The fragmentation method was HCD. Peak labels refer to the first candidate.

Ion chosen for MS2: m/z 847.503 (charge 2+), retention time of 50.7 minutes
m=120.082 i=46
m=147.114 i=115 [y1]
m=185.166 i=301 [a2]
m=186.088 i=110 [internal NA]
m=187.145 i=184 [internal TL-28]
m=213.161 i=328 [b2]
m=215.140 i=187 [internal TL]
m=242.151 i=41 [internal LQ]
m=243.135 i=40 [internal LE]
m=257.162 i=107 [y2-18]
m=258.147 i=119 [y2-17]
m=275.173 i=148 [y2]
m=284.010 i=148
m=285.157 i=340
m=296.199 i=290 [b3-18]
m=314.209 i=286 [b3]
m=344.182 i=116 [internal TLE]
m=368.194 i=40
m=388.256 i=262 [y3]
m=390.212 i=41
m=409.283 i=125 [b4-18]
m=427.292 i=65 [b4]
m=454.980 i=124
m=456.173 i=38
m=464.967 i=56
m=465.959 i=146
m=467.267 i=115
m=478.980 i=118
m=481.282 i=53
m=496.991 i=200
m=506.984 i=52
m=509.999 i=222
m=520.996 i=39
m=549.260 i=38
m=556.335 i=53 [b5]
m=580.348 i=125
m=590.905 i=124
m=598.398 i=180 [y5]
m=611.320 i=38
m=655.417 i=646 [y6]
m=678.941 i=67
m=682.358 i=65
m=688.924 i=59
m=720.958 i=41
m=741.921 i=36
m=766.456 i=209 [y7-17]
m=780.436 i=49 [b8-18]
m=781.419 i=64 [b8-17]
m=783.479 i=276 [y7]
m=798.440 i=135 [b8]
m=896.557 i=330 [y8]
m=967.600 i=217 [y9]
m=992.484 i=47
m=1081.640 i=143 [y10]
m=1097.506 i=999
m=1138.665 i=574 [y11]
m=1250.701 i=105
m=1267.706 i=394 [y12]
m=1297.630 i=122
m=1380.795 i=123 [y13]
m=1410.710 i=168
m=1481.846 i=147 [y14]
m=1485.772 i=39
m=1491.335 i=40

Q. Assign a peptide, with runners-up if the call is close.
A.
1. IVTLEGNALQGPILQK	very high

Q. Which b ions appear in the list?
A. b2, b3, b4, b5 and b8.

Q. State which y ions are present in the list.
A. y1, y2, y3, y5, y6, y7, y8, y9, y10, y11, y12, y13 and y14.

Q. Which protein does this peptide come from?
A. Zinc finger protein 449 (ZNF449, Q6P9G9), residues 249 to 264.

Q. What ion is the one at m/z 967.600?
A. The ion y9 accounts for m/z 967.600: the last 9 residues (ALQGPILQK), charge 1+.